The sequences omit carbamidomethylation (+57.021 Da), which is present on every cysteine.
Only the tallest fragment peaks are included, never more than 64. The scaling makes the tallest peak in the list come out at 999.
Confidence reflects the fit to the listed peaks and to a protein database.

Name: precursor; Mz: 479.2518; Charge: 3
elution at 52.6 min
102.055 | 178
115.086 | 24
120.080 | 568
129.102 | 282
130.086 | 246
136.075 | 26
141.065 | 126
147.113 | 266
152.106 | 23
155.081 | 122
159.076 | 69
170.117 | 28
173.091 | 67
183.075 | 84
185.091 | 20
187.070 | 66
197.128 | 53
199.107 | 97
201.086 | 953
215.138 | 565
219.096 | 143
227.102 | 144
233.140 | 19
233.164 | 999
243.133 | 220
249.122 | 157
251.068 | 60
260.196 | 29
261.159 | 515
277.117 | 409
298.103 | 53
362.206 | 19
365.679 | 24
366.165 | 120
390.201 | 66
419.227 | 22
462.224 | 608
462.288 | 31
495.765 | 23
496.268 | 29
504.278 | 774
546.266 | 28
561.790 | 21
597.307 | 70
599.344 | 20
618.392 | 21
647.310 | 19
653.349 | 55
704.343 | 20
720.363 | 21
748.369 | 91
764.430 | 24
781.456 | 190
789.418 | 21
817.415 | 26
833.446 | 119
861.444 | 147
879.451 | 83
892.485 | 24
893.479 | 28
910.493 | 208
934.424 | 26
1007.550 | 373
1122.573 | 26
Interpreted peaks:
147.11,y1+
260.20,y2+
462.29,y4+
618.39,y5+
781.46,y6+
910.49,y7+
1007.55,y8+
504.28,y8++
1122.57,y9+
561.79,y9++
597.31,y10++
243.13,b2+
129.10,y1-H2O+
130.09,y1-NH3+
764.43,y6-NH3+
892.49,y7-H2O+
893.48,y7-NH3+
495.77,y8-NH3++
215.14,a2+
546.27,int. PEYR
647.31,int. PEYRT
102.06,imm E
136.08,imm Y
First choice: LEADPEYRTTLK - very high
Mods: none
Chemical formula: C63H102N16O22
Share of listed intensity explained: 37%
Protein match: Small ribosomal subunit protein uS9 (rpsI, P21470)
Protein positions: 88-99
Observed mass: 1434.734 Da
Specificity: one end was not made by the enzyme
Residues whose order the peaks leave open: L1-E2

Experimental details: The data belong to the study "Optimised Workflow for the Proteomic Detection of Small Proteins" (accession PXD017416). This sample is of Bacillus subtilis subsp. subtilis str. 168 origin. Conditions of this sample: strain: 168 trp+; material: cells (intracellular proteins); extract: Lys-C digest; method: Q Exactive, HCD. Fragmentation method: HCD.